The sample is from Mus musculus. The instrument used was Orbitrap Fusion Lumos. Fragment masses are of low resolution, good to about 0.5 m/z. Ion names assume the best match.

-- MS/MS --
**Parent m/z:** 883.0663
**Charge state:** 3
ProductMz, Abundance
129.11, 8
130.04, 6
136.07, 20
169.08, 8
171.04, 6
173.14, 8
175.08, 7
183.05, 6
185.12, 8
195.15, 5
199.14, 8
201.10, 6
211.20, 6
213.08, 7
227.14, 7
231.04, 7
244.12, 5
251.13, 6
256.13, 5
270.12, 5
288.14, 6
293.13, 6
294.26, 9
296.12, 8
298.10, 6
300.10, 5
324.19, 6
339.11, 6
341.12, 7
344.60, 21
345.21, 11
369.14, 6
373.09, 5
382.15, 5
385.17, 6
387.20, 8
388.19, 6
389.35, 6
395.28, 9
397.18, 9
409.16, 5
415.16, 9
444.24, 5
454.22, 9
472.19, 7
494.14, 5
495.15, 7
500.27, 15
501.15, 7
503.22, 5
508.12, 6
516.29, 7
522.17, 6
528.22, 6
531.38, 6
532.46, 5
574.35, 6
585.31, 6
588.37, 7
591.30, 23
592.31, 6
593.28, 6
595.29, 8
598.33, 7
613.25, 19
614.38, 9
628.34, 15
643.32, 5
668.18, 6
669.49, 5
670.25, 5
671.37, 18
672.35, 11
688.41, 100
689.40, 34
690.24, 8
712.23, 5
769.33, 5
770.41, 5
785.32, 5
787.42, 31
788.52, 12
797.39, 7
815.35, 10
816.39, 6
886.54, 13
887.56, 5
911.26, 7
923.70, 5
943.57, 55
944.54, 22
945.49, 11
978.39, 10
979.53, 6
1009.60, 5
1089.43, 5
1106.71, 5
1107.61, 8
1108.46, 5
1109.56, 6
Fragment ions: Y immonium (136.07) | a2 (173.14) | y1 (175.08) | b2 (201.10) | a3 (288.14) | b4-H3PO4 (385.17) | y3 (395.28) | b5-H3PO4 (500.27) | b5-H3PO4 13C (501.15) | y5-NH3 (574.35) | y5 (591.30) | y5 13C (592.31) | b5 (598.33) | b6-H3PO4 (613.25) | b6-H3PO4 13C (614.38) | y6-NH3 (671.37) | y6 (688.41) | y6 13C (689.40) | y7 (787.42) | y7 13C (788.52) | b8-H3PO4 (815.35) | b8-H3PO4 13C (816.39) | y8 (886.54) | y8 13C (887.56) | y9 (943.57) | y9 13C (944.54) | b9-H3PO4 (978.39) | b9-H3PO4 13C (979.53)
ID: ISDS[Phospho]DISDYEVDDGIGVVPPVGYR
Est. probability: 45%
Also possible: ISDSDIS[Phospho]DYEVDDGIGVVPPVGYR - 25%; IS[Phospho]DSDISDYEVDDGIGVVPPVGYR - 20%
The doubt is over which residue is modified.
From protein: Regulating synaptic membrane exocytosis protein 1 (Rims1, Q99NE5) | Residues: 739-762 | Species: Mus musculus | Observed mass: 2646.177 Da